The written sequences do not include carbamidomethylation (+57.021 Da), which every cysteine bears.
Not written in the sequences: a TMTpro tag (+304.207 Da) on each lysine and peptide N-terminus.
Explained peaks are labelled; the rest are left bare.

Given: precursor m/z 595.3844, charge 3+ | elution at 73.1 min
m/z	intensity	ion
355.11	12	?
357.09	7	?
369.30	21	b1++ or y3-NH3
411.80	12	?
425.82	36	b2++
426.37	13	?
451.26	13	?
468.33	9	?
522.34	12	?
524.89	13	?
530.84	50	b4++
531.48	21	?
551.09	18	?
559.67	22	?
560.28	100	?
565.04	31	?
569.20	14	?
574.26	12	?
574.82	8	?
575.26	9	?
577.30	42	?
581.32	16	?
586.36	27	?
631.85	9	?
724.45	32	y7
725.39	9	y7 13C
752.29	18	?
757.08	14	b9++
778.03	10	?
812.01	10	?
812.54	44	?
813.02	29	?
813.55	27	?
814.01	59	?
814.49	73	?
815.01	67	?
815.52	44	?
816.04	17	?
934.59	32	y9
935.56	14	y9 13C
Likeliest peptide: KLPLPGIANPR
Confidence: highly likely
Chemical formula: C70[13C]14H144N18[15N]4O19 | Precursor error: -0.9 ppm | Order not shown by the fragments: K1-L2, P3-L4, P5-N9, P10-R11

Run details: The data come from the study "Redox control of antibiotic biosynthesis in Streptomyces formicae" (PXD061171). Material from Streptomyces formicae was analysed. Recorded for this sample: material: whole-cell biomass; medium: SFM agar; time: 5 days growth. The protease here was trypsin. MS2 spectra: CID, acquired on Orbitrap Eclipse. Expect fragment mass errors of up to 0.5 m/z.